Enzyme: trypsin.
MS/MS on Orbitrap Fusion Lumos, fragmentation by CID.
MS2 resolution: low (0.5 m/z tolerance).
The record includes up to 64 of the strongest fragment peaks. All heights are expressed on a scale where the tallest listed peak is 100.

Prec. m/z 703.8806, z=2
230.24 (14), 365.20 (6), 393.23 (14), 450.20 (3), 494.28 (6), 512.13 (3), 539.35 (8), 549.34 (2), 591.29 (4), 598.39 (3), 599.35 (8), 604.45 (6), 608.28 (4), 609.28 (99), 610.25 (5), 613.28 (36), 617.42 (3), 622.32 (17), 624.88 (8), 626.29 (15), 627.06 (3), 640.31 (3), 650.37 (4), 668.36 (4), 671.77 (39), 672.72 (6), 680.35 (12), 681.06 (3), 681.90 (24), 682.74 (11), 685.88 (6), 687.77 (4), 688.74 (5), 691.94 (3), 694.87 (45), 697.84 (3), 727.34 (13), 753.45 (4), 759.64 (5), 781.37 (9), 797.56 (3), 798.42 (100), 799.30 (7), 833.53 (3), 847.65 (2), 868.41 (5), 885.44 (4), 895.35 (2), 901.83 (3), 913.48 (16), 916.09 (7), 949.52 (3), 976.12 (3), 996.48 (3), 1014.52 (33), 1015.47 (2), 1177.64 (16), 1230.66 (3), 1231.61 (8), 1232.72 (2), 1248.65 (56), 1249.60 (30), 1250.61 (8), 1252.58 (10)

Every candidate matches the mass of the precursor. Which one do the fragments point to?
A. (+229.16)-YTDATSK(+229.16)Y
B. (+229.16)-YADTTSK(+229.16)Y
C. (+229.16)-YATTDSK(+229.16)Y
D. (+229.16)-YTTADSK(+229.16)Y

The peptide is (+229.16)-YTDATSK(+229.16)Y (A).

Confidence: firm
Peak labels: 365.20 is a(1), 393.23 is b(1), 494.28 is b(2), 539.35 is y(2), 591.29 is b(3)-H2O, 608.28 is y(3)-H2O, 609.28 is b(3), 610.25 is b(3) M+1, 613.28 is b(7)++, 626.29 is y(3), 680.35 is b(4), 694.87 is precursor-H2O++, 727.34 is y(4), 753.45 is a(5), 781.37 is b(5), 798.42 is y(5), 799.30 is y(5) M+1, 868.41 is b(6), 913.48 is y(6), 996.48 is y(7)-H2O, 1014.52 is y(7), 1015.47 is y(7) M+1